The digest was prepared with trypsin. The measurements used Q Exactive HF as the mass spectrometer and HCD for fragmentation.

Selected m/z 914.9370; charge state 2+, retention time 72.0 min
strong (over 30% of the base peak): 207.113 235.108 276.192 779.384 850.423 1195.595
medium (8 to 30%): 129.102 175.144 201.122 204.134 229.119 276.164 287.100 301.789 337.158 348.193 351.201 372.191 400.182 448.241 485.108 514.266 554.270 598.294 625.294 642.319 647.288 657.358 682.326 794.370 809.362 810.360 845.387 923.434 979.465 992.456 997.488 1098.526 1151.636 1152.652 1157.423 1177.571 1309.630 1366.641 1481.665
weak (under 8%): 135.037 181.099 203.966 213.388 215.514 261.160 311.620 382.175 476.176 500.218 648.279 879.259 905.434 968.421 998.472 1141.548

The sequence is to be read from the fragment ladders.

Precursor: m/z 914.9370; charge: 2+; neutral mass: 1827.859 Da.

Starting from water plus a proton (19.018), the y series reads from the C-terminus:
y2 204.134: +185.116 = perhaps G + K (order unknown)
y3 351.201: +147.067 = F
y4 514.266: +163.065 = Y
y5 642.319: +128.053 = Q
y6 779.384: +137.065 = H
y7 850.423: +71.039 = A
y8 997.488: +147.065 = F
y9 1098.526: +101.038 = T
y10 1195.595: +97.069 = P
y11 1309.630: +114.035 = N
y12 1366.641: +57.011 = G
y13 1481.665: +115.024 = D
Gap between the last y ion and the whole peptide (MH+): 347.20 = an unresolved gap

Series: b; read from: N-terminus; start: a proton (1.007):
b2 235.108: +234.101 = perhaps A + Y, or F + S, or H + P (order unknown)
b3 348.193: +113.085 = L/I
b(n) 979.465: +631.272 = an unresolved gap

That gives <234.101>LDGNPTFAHQYF<185.116>; these steps do not settle the rest. L stands for leucine or isoleucine, which have the same mass.

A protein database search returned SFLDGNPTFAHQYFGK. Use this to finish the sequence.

Gap 234.101 -> SF (234.100)
Gap 185.116 -> GK (185.116)
Total: 1827.858 Da calculated, 1827.859 Da from the precursor.

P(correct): 99%
Interpreted peaks:
129.102,y1-H2O
201.122,int(LD-CO)
204.134,y2
207.113,a2
229.119,int(LD)
235.108,b2
261.160,int(FL)
287.100,int(DGN)
348.193,b3
351.201,y3
400.182,int(LDGN)
514.266,y4
554.270,int(PTFAH)
598.294,y10 2+
625.294,y5-NH3
642.319,y5
682.326,int(PTFAHQ)
779.384,y6
850.423,y7
979.465,b9
997.488,y8
1098.526,y9
1177.571,y10-H2O
1195.595,y10
1309.630,y11
1366.641,y12
1481.665,y13